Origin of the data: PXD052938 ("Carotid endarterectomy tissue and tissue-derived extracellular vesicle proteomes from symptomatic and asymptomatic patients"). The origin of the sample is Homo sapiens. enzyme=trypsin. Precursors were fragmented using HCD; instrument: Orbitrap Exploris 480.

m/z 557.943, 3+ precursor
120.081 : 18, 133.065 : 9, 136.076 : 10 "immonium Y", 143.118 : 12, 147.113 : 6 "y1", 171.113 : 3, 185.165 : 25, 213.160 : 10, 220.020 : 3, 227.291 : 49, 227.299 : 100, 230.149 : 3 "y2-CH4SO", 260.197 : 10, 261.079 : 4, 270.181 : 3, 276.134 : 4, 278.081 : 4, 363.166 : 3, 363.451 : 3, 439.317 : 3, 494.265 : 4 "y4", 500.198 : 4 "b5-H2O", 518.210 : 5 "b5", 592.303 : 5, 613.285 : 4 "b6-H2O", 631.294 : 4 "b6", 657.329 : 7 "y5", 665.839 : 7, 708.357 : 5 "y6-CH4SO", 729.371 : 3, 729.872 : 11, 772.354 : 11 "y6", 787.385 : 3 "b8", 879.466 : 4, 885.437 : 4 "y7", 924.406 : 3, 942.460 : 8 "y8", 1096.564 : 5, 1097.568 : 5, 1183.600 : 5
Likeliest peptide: SSVDELVGIDYSLM(+15.99)K (prob. 0.99)
Mods: oxidation on M14 | Calculated mass: 1670.8073 Da | Bond coverage: 8 of 14 | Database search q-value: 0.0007 | Order not fixed by the main ion series: S1-E5, S12-M14